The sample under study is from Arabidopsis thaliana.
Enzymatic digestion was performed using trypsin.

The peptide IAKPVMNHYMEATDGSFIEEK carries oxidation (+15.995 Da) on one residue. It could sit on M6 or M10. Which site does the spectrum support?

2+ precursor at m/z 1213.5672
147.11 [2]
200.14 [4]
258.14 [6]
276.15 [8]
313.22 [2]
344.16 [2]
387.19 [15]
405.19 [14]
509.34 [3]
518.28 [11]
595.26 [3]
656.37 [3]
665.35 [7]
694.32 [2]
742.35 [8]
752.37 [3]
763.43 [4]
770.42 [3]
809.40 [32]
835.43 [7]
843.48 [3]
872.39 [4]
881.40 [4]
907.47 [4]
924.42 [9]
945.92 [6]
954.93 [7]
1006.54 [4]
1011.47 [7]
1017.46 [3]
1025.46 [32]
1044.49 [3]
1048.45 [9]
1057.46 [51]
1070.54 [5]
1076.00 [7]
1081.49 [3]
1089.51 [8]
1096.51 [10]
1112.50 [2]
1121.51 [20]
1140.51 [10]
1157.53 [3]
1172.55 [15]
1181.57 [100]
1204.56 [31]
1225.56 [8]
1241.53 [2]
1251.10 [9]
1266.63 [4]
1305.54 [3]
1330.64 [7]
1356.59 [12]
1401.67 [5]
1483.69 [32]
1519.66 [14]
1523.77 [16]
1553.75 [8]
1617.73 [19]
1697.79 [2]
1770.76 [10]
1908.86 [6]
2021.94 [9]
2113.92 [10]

The modification resides on M6; written in full, IAKPVM(ox)NHYMEATDGSFIEEK. The assignment to M6 agrees with y12 at 1356.59, y13 at 1519.66 and y15 at 1770.76, while the assignment to M10 does not.

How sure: very high
Assignments:
147.11,y1
276.15,y2
405.19,y3
518.28,y4
665.35,y5
752.37,y6
809.40,y7
924.42,y8
1025.46,y9
1096.51,y10
1225.56,y11
1356.59,y12
1519.66,y13
1770.76,y15
2113.92,y18
1057.46,y18(2+)
1121.51,y19(2+)
313.22,b3
509.34,b5
656.37,b6
770.42,b7
907.47,b8
1070.54,b9
1330.64,b11
1401.67,b12
1617.73,b14
881.40,b16(2+)
1908.86,b17
954.93,b17(2+)
2021.94,b18
1011.47,b18(2+)
1076.00,b19(2+)
1140.51,b20(2+)
258.14,y2-H2O
387.19,y3-H2O
1048.45,y18-H2O(2+)
1089.51,y19-CH4SO(2+)
1112.50,y19-H2O(2+)
843.48,b8-CH4SO
1006.54,b9-CH4SO
1266.63,b11-CH4SO
1697.79,b16-CH4SO
872.39,b16-H2O(2+)
945.92,b17-H2O(2+)
1181.57,prec-CH4SO(2+)
1204.56,prec-H2O(2+)
200.14,internal-AK
344.16,internal-PVM(ox)
595.26,internal-PVM(ox)NH